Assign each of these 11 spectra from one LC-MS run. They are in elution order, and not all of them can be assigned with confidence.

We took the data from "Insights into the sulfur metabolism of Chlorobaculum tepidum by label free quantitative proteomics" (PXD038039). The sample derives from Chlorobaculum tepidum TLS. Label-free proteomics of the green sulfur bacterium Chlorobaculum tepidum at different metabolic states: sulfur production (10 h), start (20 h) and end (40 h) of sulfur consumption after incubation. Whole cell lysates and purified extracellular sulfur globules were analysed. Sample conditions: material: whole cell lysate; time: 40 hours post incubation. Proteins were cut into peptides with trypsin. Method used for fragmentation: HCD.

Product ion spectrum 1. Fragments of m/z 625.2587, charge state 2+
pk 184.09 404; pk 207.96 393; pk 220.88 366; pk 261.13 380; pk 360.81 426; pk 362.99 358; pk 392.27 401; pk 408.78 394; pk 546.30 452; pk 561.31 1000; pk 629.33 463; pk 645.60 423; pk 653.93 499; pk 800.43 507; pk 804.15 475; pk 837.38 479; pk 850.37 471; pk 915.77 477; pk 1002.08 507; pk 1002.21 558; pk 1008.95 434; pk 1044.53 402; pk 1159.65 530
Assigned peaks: none
Top candidate: unassigned
Neutral mass: 1248.503 Da

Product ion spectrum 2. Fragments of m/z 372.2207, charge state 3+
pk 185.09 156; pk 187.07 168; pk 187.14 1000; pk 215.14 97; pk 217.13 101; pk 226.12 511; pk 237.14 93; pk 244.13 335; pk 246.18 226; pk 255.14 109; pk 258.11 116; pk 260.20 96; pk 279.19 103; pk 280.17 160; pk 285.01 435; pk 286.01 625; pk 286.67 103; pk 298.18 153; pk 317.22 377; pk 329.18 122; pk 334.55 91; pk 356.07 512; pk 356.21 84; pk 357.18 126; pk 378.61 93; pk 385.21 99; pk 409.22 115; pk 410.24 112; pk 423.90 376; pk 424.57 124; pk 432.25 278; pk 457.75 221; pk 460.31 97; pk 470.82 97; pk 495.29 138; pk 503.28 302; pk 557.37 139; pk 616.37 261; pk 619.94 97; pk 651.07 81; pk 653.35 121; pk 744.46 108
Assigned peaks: none
Top candidate: not identified
Neutral mass: 1113.640 Da

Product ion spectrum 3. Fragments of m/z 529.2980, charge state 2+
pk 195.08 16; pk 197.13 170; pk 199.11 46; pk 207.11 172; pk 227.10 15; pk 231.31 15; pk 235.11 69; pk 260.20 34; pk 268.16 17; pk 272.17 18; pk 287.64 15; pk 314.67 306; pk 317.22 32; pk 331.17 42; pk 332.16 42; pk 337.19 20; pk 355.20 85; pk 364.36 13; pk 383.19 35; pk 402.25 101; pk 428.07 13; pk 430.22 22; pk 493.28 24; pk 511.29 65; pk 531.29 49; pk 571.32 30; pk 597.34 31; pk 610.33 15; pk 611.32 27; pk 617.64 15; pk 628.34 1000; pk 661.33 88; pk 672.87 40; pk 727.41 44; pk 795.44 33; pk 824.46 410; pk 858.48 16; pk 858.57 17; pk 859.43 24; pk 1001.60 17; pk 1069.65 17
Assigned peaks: none
Top candidate: no confident match
Neutral mass: 1056.581 Da
Seems to contain ions of: YAPVPEGVAR [z=2] - b2 (235.11), b3 (332.16), y4 (402.25), y5 (531.29), y6 (628.34), y7 (727.41), y8 (824.46)

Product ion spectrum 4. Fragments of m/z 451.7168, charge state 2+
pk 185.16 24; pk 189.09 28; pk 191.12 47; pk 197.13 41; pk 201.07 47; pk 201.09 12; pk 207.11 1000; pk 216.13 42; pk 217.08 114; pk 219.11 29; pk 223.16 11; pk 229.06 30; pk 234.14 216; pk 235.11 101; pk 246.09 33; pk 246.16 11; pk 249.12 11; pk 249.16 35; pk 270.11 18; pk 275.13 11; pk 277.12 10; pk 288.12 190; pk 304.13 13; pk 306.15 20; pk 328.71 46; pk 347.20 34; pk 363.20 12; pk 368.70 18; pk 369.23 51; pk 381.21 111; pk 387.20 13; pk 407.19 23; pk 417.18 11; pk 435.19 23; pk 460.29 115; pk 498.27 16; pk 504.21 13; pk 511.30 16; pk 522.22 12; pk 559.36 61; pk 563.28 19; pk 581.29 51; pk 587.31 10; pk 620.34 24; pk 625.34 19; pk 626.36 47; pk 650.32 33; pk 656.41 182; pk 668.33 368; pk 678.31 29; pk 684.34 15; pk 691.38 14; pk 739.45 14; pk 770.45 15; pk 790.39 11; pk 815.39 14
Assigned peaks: y2 (234.14), y3 (381.21), y5 (581.29), y6 (668.33), y7 (815.39), b2 (235.11), b5 (522.22), y2-H2O (216.13), y3-H2O (363.20), y5-H2O (563.28), y6-H2O (650.32), b3-H2O (304.13), b5-H2O (504.21), a2 (207.11), internal SE-CO (189.09), internal AF-CO (191.12), internal EA (201.09), internal SE (217.08), internal AF (219.11), internal SEA-H2O (270.11), internal SEA (288.12), internal AFS (306.15), internal FSEA (435.19)
Top candidate: SFSEAFSK
Chance of being right: 90%
Molecular formula: C41H59N9O14 | Monoisotopic mass: 901.4181 Da | Matched intensity: 70% | Backbone bonds with an ion: 5 of 7 | Neutral mass: 901.419 Da

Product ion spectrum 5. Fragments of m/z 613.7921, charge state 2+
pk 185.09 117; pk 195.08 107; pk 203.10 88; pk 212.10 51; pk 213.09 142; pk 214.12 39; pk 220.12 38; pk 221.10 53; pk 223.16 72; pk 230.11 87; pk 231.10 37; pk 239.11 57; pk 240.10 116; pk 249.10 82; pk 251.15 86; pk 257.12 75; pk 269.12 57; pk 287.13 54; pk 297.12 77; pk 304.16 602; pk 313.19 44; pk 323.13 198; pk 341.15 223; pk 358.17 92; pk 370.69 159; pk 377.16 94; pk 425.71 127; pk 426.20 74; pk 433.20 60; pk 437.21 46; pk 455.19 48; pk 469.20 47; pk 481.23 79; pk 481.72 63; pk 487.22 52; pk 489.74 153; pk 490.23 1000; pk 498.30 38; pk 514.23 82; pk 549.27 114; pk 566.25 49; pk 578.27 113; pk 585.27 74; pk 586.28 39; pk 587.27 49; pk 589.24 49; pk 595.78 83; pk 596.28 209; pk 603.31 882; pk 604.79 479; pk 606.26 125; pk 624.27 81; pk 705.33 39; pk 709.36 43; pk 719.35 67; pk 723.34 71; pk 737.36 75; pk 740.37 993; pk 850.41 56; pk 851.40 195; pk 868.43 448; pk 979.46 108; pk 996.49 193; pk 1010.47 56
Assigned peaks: none
Top candidate: none found
Neutral mass: 1225.570 Da

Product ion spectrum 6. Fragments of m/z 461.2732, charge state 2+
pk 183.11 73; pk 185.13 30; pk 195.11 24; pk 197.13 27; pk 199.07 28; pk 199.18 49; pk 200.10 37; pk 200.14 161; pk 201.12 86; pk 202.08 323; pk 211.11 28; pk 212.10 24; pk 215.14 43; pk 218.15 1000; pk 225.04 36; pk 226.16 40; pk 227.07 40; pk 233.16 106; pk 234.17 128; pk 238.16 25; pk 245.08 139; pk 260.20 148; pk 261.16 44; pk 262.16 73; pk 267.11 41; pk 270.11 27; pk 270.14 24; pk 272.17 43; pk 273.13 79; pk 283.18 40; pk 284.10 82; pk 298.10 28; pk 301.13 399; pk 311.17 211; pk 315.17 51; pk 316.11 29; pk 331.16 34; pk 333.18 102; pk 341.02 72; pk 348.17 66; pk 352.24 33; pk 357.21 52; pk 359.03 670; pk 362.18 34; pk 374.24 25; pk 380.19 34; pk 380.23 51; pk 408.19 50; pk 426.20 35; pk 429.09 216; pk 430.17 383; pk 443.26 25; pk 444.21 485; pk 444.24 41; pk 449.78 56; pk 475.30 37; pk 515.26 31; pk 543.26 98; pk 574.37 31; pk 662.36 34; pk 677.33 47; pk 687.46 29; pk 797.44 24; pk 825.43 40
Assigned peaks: none
Top candidate: not identified
Neutral mass: 920.532 Da

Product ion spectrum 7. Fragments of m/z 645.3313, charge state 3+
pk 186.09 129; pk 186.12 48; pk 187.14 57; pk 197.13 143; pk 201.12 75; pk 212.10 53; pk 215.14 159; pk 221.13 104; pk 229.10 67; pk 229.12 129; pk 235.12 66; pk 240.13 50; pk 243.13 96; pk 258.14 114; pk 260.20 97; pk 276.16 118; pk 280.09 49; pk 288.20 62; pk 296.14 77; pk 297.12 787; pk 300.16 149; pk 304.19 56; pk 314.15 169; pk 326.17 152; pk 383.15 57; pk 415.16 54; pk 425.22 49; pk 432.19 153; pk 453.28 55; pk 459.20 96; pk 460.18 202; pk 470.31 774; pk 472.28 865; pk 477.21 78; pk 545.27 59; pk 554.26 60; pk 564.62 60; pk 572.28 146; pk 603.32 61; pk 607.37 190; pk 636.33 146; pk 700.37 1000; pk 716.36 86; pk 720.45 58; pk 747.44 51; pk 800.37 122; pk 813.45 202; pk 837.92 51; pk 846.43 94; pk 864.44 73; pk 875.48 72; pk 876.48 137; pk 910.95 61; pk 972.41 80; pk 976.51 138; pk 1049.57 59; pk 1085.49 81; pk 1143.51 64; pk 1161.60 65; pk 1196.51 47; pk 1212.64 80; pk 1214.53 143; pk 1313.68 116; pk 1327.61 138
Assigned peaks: y16++ (910.95), b2 (229.12), b3 (300.16), b7++ (432.19), b9++ (545.27), b10-NH3++ (572.28), a2 (201.12)
Top candidate: IDAMREM(ox)ILADDIAGRK
Chance of being right: 20%
Lower-ranked matches: IDAM(ox)REMILADDIAGRK (prob. 5%)
The peaks do not settle the modification site.
Neutral mass: 1932.972 Da
Apparently also in the isolation window: QGQYIPMPVEK [z=2] - b2 (186.09), y2 (276.16), b3 (314.15), y4 (472.28), b4 (477.21), y5 (603.32), y6 (700.37), y7 (813.45), y8 (976.51), y10 (1161.60)

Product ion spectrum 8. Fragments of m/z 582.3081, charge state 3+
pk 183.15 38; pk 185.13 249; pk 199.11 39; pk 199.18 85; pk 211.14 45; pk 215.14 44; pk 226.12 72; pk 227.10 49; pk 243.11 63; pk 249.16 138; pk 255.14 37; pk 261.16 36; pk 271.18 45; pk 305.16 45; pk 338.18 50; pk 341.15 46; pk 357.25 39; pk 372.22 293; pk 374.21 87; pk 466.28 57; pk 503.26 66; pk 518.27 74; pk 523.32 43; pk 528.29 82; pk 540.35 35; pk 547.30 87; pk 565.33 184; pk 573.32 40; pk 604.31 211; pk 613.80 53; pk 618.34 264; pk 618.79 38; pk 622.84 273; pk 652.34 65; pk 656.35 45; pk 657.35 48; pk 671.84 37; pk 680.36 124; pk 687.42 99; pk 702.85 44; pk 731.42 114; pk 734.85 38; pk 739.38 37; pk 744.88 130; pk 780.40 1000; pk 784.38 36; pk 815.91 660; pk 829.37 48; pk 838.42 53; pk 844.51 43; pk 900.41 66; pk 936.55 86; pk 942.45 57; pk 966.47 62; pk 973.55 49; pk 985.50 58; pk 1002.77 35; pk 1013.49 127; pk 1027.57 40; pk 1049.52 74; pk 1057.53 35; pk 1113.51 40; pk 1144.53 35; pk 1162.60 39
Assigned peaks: none
Top candidate: no confident match
Neutral mass: 1743.902 Da
Seems to contain ions of: LAAEDDRELIAMQLR [z=3] - b2 (185.13), y4 (547.30), y5 (618.34), y6 (731.42), y7 (844.51), b8 (900.41), y8 (973.55), b9 (1013.49)

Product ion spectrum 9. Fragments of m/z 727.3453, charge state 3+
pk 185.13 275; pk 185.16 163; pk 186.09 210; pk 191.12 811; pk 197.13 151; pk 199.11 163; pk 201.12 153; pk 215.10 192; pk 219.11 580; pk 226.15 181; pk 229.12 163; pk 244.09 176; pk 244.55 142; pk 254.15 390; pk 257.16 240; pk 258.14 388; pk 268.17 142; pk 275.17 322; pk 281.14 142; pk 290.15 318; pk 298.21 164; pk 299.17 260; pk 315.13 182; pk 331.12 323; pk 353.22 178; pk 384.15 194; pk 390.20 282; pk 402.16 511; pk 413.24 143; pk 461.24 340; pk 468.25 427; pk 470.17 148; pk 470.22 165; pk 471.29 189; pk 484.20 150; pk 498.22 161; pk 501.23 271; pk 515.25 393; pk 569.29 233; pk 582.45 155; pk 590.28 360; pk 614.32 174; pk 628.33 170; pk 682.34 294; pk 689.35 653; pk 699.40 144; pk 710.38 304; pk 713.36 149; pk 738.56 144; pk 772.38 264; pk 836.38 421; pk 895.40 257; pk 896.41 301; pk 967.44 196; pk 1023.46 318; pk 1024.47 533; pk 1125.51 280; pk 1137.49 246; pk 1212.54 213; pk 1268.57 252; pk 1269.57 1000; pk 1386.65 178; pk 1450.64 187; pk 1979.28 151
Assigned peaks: none
Top candidate: unknown
Neutral mass: 2179.014 Da

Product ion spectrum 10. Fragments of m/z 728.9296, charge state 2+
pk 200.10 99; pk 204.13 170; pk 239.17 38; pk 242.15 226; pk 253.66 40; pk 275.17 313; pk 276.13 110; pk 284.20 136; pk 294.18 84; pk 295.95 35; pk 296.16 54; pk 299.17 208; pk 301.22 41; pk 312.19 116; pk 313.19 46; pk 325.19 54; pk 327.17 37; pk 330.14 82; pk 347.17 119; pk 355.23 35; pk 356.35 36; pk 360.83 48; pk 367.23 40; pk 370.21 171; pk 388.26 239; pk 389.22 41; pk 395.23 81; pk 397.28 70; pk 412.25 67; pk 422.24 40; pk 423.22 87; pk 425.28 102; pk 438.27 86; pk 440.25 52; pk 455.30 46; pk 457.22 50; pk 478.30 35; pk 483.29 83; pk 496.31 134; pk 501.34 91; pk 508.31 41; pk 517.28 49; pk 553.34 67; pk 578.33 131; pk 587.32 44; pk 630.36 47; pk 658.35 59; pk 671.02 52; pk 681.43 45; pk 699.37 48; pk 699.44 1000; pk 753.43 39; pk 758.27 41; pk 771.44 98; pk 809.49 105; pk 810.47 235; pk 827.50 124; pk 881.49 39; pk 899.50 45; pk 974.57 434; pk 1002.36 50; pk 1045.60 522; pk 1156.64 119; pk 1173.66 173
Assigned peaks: y8 (974.57), y9 (1045.60), b3 (299.17), b4 (412.25), b5 (483.29), b4-NH3 (395.23), a5 (455.30), internal VAL (284.20), internal VALA (355.23)
Top candidate: QVALAEEIATKRK
Chance of being right: 30%
Neutral mass: 1455.845 Da

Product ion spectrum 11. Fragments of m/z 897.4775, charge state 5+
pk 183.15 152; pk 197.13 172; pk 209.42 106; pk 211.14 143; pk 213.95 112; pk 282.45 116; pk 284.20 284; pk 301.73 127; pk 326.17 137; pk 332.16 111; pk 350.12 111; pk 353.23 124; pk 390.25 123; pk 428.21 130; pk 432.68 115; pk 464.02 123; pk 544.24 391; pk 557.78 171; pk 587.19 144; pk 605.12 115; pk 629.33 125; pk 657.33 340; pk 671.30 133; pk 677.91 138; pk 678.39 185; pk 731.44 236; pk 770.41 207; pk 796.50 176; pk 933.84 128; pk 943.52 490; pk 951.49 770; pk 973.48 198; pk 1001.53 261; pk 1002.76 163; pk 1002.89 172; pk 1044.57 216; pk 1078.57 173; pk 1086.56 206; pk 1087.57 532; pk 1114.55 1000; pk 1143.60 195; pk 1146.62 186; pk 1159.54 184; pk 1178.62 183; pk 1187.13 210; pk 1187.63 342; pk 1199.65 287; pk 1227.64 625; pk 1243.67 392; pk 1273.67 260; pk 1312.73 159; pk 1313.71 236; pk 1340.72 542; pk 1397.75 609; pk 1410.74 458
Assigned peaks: none
Top candidate: no confident match
Neutral mass: 4482.351 Da